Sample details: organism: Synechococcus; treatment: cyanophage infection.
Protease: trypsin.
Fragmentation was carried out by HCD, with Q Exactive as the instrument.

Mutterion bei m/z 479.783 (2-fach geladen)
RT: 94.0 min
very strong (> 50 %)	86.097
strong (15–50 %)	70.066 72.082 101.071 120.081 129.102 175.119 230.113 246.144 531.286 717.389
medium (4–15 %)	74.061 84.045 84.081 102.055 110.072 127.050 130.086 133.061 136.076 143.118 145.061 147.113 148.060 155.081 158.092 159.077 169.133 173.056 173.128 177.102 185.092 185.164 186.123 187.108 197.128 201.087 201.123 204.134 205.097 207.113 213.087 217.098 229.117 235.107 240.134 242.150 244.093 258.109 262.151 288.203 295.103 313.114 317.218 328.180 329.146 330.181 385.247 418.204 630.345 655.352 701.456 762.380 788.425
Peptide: (+57.02)-AEAVTLIGK (55%); AE(+57.02)AVTLIGK (5%)
The doubt is over which residue is modified.
Marked peaks (top candidate): 86.097 immonium L/I | 72.082 immonium V | 101.071 a1 | 129.102 y1-H2O | 230.113 a2 | 84.081 immonium K-NH3 | 102.055 immonium E | 258.109 b2 | 84.045 immonium E-H2O | 701.456 y7 | 204.134 y2 | 147.113 y1 | 74.061 immonium T | 317.218 y3 | 187.108 y2-NH3 | 130.086 y1-NH3 | 385.247 int AVTL | 329.146 b3 | 186.123 y2-H2O